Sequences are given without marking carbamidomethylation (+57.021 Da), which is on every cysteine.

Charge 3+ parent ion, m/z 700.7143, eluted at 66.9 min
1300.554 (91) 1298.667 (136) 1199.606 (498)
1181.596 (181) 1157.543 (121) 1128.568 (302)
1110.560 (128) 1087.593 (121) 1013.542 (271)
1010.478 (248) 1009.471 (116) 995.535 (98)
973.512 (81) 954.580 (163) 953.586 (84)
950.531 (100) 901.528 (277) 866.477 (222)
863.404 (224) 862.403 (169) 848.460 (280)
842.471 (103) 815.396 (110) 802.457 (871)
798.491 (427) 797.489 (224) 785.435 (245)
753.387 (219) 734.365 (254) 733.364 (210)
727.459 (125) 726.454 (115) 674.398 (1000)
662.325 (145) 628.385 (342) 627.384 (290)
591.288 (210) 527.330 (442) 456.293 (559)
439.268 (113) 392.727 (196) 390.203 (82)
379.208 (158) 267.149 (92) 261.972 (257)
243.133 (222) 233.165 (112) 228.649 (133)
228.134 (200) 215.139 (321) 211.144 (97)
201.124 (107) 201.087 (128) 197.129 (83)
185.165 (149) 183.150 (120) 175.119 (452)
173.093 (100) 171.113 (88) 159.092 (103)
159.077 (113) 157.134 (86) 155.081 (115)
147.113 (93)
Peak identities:
171.113  int(AV)
173.093  a2
175.119  y1
201.087  b2
228.134  int(VQ)
228.649  y4^2
439.268  y4-17
456.293  y4
527.330  y5
674.398  y6
753.387  b7
785.435  y7-17
802.457  y7
848.460  b8-18
866.477  b8
901.528  y8
950.531  y17^2
995.535  b9-18
1013.542  b9
1087.593  y10
1110.560  b10-18
1128.568  b10
1181.596  b11-18
1199.606  b11
1298.667  b12
Best hit: EALARPDLFN[Deamidated]AVQFAPAIR
Confidence: almost certain
Molecular formula: C96H150N26O27; Theoretical neutral mass: 2099.1164 Da; Precursor mass error: +2.2 ppm; Matched intensity: 53%; Backbone bonds with an ion: 11 of 18; Organism: Moorella thermoacetica; Precursor neutral mass: 2099.121 Da; Residues the ladder does not order: E1-A2, L3-D7, P16-I18

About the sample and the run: The sample was taken from Moorella thermoacetica ATCC 39073. Sample conditions: strain: ATCC 39073; material: spores; treatment: sporulation at 55 °C; medium: meat liver agar; extract: total spore protein extract. Proteins were subjected to digestion with trypsin. Instrument = Exactive Plus; fragmentation = HCD.